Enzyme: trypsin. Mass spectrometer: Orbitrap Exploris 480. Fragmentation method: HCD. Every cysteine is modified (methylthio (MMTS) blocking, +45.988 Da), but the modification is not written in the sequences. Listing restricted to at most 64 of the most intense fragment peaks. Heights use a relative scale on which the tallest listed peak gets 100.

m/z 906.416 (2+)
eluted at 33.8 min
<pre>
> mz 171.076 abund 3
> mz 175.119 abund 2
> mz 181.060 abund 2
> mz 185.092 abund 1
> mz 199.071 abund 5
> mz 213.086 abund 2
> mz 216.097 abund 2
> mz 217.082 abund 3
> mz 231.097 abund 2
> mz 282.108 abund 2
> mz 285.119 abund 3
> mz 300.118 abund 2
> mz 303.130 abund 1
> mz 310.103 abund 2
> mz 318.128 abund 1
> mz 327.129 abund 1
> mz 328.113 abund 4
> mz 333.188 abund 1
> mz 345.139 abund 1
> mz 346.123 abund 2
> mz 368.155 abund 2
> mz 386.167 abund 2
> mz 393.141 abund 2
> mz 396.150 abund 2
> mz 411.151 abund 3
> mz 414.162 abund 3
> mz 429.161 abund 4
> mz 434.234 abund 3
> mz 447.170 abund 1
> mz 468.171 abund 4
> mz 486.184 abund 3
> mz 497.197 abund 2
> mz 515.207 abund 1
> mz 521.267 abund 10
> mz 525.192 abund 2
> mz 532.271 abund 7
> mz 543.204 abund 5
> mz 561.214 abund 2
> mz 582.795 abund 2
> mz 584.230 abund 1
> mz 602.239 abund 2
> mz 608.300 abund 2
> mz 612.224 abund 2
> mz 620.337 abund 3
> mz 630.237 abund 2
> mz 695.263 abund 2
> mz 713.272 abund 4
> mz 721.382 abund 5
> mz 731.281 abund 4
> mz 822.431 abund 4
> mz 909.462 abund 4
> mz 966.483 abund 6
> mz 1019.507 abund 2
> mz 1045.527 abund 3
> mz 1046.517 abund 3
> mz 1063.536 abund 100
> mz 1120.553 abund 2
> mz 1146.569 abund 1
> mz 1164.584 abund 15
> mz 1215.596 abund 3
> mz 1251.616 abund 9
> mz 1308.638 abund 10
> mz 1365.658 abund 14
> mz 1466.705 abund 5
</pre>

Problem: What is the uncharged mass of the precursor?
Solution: 1810.817 Da; that is (m/z − 1.00728) times 2.

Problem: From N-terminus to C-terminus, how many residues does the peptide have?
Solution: Its length is 19 residues.

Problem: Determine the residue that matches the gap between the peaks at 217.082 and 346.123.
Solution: The distance between the peaks is 129.041, which fits the residue mass of glutamate (E), 129.043.

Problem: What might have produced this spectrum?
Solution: ESETGGSTPGSTTVSTGTR, almost certain

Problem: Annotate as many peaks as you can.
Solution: y1 at 175.12, b2-H2O at 199.07, internal ET-H2O at 213.09, internal TGG at 216.10, b2 at 217.08, internal ET at 231.10, internal TGGS at 303.13, a3 at 318.13, b3-H2O at 328.11, y3 at 333.19, internal ETGG at 345.14, b3 at 346.12, b4-H2O at 429.16, y4 at 434.23, b4 at 447.17, b5-H2O at 486.18, y5 at 521.27, y11++ at 532.27, b6-H2O at 543.20, b6 at 561.21, y12++ at 582.80, y6 at 620.34, b7-H2O at 630.24, y7 at 721.38, b8-H2O at 731.28, y8 at 822.43, y9 at 909.46, y10 at 966.48, y11-H2O at 1045.53, y11-NH3 at 1046.52, y11 at 1063.54, y12-H2O at 1146.57, y12 at 1164.58, y13 at 1251.62, y14 at 1308.64, y15 at 1365.66, y16 at 1466.71

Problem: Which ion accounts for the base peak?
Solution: What appears at m/z 1063.536 is y11, namely the last 11 residues (PGSTTVSTGTR), charge 1+.

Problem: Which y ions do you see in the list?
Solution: y1, y3, y4, y5, y6, y7, y8, y9, y10, y11, y12, y13, y14, y15 and y16.

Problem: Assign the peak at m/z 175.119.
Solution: Identity of m/z 175.119: y1 - the last residue (R), charge 1+.